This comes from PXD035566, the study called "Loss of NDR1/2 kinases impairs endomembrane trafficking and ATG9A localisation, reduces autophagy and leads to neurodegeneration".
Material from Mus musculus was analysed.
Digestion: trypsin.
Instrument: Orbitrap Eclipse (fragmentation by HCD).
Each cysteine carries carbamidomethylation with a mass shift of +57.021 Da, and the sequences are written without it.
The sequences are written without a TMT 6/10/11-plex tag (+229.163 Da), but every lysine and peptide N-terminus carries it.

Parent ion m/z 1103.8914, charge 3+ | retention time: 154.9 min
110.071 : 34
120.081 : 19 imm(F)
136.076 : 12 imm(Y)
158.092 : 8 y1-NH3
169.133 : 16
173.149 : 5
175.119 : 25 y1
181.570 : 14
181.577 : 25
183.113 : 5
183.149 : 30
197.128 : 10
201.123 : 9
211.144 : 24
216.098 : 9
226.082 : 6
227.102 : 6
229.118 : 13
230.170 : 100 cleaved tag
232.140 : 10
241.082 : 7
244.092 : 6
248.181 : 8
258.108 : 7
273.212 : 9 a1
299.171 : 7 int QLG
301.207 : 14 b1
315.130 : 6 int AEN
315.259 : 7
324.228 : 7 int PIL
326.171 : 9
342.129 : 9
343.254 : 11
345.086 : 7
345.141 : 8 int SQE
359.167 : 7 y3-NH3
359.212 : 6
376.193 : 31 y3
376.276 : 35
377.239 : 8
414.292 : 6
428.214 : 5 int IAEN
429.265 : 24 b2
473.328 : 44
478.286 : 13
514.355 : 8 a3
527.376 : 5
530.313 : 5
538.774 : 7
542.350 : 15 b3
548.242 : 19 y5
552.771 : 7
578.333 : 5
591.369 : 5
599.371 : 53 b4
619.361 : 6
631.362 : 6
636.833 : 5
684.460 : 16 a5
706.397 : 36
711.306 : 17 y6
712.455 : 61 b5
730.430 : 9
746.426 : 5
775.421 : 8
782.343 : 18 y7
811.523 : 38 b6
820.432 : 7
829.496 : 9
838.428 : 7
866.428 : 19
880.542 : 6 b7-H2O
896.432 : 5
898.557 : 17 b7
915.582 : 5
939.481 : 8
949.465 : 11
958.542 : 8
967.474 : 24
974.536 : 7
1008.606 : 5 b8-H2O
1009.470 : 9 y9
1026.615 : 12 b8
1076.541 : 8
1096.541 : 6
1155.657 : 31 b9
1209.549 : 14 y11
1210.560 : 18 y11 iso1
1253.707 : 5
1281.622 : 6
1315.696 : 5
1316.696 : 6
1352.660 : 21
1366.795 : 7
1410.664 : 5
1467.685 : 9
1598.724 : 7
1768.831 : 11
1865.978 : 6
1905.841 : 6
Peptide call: AQLGIVSQEPILFDCSIAENIAYGDNSR 0.99
Elemental formula: C141[13C]4H230N37[15N]O48S | Calculated monoisotopic mass: 3308.6550 Da | Backbone bonds with an ion: 16 of 27 | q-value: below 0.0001 | Order taken from the database: P10-I17, A18-E19, N20-I21, G24-D25, N26-S27
Probably co-isolated: FTLDCTHPVEDGIMDAANFEQFLQER [z=3] - 478.286 -> b2, 591.369 -> b3, 706.397 -> b4, 820.432 -> y6, 866.428 -> b5, 967.474 -> b6, 1096.541 -> y8, 1281.622 -> y10, 1352.660 -> y11, 1467.685 -> y12, 1598.724 -> y13, 1768.831 -> y15